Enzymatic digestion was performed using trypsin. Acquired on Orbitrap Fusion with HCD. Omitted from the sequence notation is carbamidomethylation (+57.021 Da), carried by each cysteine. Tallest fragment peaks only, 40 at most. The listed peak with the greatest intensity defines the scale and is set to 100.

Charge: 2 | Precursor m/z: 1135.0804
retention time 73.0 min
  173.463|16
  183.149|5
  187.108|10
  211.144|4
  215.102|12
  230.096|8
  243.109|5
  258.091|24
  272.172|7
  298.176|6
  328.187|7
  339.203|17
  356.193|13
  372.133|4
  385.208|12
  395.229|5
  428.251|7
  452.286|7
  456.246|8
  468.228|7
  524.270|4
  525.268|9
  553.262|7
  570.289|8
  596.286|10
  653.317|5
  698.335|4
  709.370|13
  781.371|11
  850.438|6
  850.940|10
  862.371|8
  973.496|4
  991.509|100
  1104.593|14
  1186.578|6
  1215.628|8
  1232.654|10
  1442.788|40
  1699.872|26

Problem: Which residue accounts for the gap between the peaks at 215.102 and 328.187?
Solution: Gap: 113.085 | Match: leucine or isoleucine (L/I) | Residue mass: 113.084

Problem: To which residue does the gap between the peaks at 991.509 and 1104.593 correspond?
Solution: The peaks are 113.084 apart, matching leucine or isoleucine (L/I) with residue mass 113.084.

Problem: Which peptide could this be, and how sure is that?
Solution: DVLGANPCPIQIPIGAEETFK (0.99)

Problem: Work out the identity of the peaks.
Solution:
183.149: internal PI-CO
187.108: a2
211.144: internal PI
215.102: b2
230.096: internal PC-CO
243.109: internal GAN
258.091: internal PC
328.187: b3
339.203: internal PIQ
356.193: internal LGAN
372.133: internal NPC
385.208: b4
395.229: y3
428.251: a5
452.286: internal PIQI
456.246: b5
468.228: internal PCPI
524.270: y4
553.262: b6-NH3
570.289: b6
596.286: internal PCPIQ
653.317: y5
709.370: internal PCPIQI
781.371: y7
850.438: y15++
850.940: y15++ M+1
973.496: y9-H2O
991.509: y9
1104.593: y10
1215.628: y11-NH3
1232.654: y11
1442.788: y13
1699.872: y15